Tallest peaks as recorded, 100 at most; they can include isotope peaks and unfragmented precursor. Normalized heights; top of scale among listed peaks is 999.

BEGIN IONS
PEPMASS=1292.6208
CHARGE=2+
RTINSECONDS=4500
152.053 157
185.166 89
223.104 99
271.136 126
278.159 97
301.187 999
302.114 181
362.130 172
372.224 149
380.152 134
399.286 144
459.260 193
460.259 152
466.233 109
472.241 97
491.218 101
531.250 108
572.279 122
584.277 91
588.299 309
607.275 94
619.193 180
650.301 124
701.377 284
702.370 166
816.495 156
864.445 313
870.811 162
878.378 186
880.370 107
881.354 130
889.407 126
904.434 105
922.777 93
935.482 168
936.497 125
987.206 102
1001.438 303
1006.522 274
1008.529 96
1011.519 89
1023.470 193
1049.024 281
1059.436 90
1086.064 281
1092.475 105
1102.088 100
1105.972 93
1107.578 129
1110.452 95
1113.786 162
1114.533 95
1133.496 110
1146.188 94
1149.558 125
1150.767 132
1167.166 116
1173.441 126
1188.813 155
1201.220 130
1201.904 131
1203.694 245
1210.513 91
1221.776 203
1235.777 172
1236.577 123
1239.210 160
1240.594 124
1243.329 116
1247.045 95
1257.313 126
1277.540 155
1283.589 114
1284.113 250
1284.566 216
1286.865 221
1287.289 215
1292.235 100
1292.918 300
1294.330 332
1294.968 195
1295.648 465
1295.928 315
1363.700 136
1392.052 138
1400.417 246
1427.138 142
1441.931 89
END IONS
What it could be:
1. ANTYDLSDQTIENIAAYIESAPGK, highly likely, 90%
Elemental formula: C112H174N28O42; Precursor mass error: -2.7 ppm; Intensity explained: 22%; Bonds covered: 10 of 23; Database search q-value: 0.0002; Protein: Cytochrome c family protein (MEALZ_1822, G4T1S6); Organism: Methylotuvimicrobium alcaliphilum; Order not fixed by the main ion series: A1-T3, Y4-D8, Q9-I14, P22-K24
Peak assignments: 301.187 [y3], 372.224 [y4], 459.260 [y5], 472.241 [internal-QTIE], 588.299 [y6], 701.377 [y7], 864.445 [y8], 880.370 [b8], 935.482 [y9], 1006.522 [y10], 1149.558 [y21^2], 1284.113 [precursor-17^2]

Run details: The sample was sourced from Methylotuvimicrobium alcaliphilum 20Z. Sample conditions: material: cells; medium: Pi medium with methane. The protease here was trypsin. Source instrument: 6550 iFunnel Q-TOF LC/MS.